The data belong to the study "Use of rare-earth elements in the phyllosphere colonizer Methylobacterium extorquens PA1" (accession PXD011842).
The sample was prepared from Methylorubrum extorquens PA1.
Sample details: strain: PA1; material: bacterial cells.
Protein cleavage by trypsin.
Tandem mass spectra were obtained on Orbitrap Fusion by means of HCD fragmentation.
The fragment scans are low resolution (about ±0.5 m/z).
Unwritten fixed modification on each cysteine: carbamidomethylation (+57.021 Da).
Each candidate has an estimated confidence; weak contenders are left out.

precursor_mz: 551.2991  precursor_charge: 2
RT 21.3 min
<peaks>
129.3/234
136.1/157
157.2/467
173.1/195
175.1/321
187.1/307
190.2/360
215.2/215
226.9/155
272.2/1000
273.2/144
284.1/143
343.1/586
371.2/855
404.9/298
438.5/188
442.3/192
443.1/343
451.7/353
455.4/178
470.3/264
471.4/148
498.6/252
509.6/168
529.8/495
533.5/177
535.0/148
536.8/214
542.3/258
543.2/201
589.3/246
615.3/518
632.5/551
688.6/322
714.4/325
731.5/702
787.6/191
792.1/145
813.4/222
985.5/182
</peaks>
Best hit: VGDVVKEGQK(+43.01) (confidence 25%); else VGDVVK(+43.01)EGQK (confidence 15%)
The doubt is over which residue is modified.
Observed mass: 1100.584 Da
Identified fragments (top candidate):
<peaks>
129.3/234 = a2
136.1/157 = unknown
157.2/467 = b2
173.1/195 = y1-NH3
175.1/321 = unknown
187.1/307 = unknown
190.2/360 = y1
215.2/215 = unknown
226.9/155 = unknown
272.2/1000 = b3
273.2/144 = unknown
284.1/143 = unknown
343.1/586 = unknown
371.2/855 = b4
404.9/298 = unknown
438.5/188 = unknown
442.3/192 = a5
443.1/343 = unknown
451.7/353 = unknown
455.4/178 = unknown
470.3/264 = b5
471.4/148 = unknown
498.6/252 = unknown
509.6/168 = unknown
529.8/495 = unknown
533.5/177 = unknown
535.0/148 = unknown
536.8/214 = unknown
542.3/258 = precursor-H2O(2+)
543.2/201 = unknown
589.3/246 = unknown
615.3/518 = unknown
632.5/551 = y5
688.6/322 = unknown
714.4/325 = unknown
731.5/702 = y6
787.6/191 = unknown
792.1/145 = unknown
813.4/222 = y7-NH3
985.5/182 = y9-NH3
</peaks>